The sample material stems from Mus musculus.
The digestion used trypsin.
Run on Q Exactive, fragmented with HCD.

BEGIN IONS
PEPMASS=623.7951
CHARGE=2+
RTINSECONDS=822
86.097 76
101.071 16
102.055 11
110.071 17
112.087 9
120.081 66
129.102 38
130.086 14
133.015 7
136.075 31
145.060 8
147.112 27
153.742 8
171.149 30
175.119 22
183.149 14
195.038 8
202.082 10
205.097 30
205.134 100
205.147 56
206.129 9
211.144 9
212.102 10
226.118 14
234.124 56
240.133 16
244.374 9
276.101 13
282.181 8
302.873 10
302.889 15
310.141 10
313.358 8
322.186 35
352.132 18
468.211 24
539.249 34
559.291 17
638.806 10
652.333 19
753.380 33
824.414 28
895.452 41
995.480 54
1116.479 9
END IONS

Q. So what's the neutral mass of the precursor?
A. M = (m/z − 1.00728) × 2 = 1245.576 Da.

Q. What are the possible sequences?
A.
* FGM(ox)AATLAGTM(diox)K [fairly confident, 90%]

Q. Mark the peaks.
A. 147.11 y1; 310.14 y2; 468.21 y4; 539.25 y5; 652.33 y6; 753.38 y7; 824.41 y8; 895.45 y9; 205.10 b2; 352.13 b3; 129.10 y1-H2O; 130.09 y1-NH3; 276.10 internal GM(ox)A; 86.10 imm(L/I); 120.08 imm(F)